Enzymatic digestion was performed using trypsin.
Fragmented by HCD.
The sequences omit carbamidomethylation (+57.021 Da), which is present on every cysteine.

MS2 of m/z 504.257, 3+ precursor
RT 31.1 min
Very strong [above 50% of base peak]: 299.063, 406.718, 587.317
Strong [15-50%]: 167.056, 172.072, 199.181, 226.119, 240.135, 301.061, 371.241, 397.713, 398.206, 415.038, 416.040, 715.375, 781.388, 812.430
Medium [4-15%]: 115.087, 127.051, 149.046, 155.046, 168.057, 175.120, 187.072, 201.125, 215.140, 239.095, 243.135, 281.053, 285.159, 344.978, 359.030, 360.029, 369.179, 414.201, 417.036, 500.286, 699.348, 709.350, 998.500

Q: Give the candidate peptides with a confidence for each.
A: {"GNLEVGEPQSEPVR": "99%"}

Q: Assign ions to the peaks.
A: y5 = 587.32, y7^2+ = 406.72, y3 = 371.24, y7 = 812.43, b2 = 172.07, int. PQ = 226.12, y7-NH3^2+ = 398.21, y6 = 715.38, y7-H2O^2+ = 397.71, y1 = 175.12, int. GE = 187.07, b3 = 285.16, y4 = 500.29, int. LE = 243.14, y9 = 998.50, b4 = 414.20, int. LE-CO = 215.14, b2-NH3 = 155.05

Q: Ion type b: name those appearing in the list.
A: b2, b3 and b4.

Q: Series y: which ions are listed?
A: y1, y3, y4, y5, y6, y7 and y9.

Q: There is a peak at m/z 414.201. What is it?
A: The peak at m/z 414.201 is the ion b4, which here means the first 4 residues (GNLE), charge 1+.